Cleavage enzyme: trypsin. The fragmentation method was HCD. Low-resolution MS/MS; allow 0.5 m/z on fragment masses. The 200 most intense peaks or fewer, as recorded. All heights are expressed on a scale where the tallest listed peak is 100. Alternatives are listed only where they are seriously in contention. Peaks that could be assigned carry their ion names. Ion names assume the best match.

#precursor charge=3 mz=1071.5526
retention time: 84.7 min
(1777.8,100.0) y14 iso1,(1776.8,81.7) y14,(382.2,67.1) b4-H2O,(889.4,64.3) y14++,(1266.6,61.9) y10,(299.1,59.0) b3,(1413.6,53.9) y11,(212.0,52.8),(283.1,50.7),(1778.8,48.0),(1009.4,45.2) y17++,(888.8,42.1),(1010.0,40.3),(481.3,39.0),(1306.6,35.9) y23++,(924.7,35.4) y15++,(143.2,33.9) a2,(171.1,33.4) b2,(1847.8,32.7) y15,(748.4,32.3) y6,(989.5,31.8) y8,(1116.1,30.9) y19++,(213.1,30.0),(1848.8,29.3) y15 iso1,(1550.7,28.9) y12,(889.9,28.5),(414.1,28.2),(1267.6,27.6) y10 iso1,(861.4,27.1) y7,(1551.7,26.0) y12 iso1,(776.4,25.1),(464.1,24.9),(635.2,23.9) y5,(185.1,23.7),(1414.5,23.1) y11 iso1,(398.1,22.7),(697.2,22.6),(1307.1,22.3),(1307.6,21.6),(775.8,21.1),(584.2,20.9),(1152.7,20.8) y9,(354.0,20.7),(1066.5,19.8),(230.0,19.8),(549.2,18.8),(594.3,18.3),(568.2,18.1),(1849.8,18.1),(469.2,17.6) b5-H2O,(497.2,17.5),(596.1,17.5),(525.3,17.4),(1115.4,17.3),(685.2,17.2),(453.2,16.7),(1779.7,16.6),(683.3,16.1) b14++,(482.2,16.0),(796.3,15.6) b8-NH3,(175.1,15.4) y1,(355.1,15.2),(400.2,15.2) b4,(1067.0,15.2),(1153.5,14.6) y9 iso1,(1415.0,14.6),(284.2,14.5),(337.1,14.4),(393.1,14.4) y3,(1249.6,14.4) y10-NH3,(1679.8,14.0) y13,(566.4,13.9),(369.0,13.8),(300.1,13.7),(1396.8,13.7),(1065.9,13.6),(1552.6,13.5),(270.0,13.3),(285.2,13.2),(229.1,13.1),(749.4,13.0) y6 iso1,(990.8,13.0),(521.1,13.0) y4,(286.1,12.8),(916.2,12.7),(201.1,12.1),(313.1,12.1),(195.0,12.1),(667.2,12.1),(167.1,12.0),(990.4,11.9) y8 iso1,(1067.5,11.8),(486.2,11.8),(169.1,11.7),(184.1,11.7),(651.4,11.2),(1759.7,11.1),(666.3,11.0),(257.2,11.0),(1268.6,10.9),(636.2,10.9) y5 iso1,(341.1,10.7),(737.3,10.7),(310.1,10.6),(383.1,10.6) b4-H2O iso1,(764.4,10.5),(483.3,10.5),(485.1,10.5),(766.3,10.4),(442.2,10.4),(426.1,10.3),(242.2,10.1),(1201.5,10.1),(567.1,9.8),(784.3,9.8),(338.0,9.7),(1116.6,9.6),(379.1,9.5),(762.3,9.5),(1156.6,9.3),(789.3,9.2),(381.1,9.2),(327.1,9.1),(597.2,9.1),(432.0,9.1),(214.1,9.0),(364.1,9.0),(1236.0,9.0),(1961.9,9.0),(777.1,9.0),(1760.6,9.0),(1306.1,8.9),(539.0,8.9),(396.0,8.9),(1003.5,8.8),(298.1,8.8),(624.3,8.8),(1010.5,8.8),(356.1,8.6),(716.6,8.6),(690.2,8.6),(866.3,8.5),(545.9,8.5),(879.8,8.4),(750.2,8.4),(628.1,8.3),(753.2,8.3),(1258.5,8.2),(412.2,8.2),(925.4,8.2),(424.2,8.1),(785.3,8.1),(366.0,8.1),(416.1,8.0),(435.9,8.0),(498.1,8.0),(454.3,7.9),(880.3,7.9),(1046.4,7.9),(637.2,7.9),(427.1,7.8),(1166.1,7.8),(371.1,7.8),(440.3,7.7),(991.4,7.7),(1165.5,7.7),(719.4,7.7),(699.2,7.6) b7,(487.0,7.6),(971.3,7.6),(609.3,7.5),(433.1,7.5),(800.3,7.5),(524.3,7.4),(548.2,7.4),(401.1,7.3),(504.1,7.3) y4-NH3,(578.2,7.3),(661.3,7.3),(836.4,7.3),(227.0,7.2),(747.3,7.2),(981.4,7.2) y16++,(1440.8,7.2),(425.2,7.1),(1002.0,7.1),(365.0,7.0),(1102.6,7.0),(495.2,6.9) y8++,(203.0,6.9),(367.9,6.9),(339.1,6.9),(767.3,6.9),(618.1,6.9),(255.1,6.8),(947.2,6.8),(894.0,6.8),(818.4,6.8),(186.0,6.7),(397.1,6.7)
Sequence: GIQTSDPNAVVIGLAPEHFNYQILNQAFR (prob. 0.99)
Modified residues: none; Calculated monoisotopic mass: 3211.6414 Da; Matched intensity: 38%; Bond coverage: 22 of 28; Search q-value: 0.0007; Measured neutral mass: 3211.636 Da; Order not fixed by the main ion series: G1-I2, S5-D6, N8-V10, V11-I12, A27-F28